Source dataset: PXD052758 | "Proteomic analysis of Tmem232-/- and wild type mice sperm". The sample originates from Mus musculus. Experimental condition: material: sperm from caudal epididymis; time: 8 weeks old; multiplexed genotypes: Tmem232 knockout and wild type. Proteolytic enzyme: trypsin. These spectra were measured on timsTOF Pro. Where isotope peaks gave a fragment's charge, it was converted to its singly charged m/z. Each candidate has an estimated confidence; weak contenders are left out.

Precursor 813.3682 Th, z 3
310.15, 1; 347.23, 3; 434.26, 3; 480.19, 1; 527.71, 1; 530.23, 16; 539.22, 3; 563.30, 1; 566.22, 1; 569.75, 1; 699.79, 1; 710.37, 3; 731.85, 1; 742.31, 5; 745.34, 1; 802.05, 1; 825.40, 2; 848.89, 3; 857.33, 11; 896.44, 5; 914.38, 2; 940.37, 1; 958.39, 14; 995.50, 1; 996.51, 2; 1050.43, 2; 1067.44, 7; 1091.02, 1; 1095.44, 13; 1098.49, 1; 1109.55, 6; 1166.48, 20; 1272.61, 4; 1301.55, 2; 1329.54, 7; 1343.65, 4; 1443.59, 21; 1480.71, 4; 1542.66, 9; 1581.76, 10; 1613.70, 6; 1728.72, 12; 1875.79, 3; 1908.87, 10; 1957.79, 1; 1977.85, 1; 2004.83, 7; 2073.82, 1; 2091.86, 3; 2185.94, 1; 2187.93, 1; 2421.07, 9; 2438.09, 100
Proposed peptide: M(+15.99)IAT(-18.01)DPDDTHAYNVADFESLSK
Certainty: tentative
Other possibilities: M(+15.99)IATD(-18.01)PDDTHAYNVADFESLSK (speculative)
Same sequence; the site is what is uncertain.
Observed mass: 2437.083 Da
Fragment matches, taking the likeliest candidate:
310.15,int. THA
347.23,y(3)
434.26,y(4)
530.23,b(5)
539.22,b(10)-H2O^2
563.30,y(5)
566.22,int. PDDTH
710.37,y(6)
731.85,y(13)-H2O^2
742.31,b(7)
825.40,y(7)
848.89,y(15)^2
857.33,b(8)
896.44,y(8)
940.37,b(9)-H2O
958.39,b(9)
995.50,y(9)
1067.44,a(10)
1095.44,b(10)
1109.55,y(10)
1166.48,b(11)
1272.61,y(11)
1301.55,a(12)
1329.54,b(12)
1343.65,y(12)
1443.59,b(13)
1480.71,y(13)
1542.66,b(14)
1581.76,y(14)
1613.70,b(15)
1728.72,b(16)
1875.79,b(17)
1908.87,y(17)
2004.83,b(18)
2091.86,b(19)
2187.93,b(20)-NH3
2438.09,precursor